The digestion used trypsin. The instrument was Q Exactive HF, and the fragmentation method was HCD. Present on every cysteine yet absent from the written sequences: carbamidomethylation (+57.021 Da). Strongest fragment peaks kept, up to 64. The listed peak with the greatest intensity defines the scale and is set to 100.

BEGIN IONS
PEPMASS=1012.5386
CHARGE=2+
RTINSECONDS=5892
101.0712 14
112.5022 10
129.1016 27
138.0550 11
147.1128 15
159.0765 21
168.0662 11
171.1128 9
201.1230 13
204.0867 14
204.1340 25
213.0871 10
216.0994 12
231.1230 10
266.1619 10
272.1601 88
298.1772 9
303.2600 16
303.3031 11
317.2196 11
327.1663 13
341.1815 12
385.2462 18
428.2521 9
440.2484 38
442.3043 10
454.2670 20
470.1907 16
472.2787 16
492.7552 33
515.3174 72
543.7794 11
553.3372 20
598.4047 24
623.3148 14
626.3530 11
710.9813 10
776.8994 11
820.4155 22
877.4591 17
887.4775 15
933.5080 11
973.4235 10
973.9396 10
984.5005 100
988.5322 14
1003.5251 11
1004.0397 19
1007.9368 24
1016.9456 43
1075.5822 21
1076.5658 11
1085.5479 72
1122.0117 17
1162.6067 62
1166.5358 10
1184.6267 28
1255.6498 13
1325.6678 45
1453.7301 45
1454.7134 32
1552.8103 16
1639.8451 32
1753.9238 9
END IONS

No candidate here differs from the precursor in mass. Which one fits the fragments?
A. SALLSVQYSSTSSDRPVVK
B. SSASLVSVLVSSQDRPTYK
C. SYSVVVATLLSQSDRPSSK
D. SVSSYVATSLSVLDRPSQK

A, i.e. SALLSVQYSSTSSDRPVVK.

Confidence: 0.99
Assigned peaks: y1 147.11 | y4 442.30 | y5 598.40 | y8 887.48 | y9 988.53 | y10 1075.58 | y11 1162.61 | y12 1325.67 | y13 1453.73 | y14 1552.81 | y14²⁺ 776.90 | y15 1639.85 | y15²⁺ 820.42 | y17²⁺ 933.51 | b2 159.08 | b3 272.16 | b4 385.25 | b5 472.28 | y1-H2O 129.10 | b5-H2O 454.27 | b6-H2O 553.34 | prec-H2O²⁺ 1003.53 | prec-NH3²⁺ 1004.04 | int(LSVQ) 428.25 | immonium Q 101.07
Likely also present: KHEEVSQFKEEGDASEDSPLSSASSQAVTPDEQPTLGK (4+), giving y2 204.13 | b2 266.16 | y3 317.22 | y5 515.32 | b5 623.31 | y9 984.50 | y10 1085.55 | y12 1255.65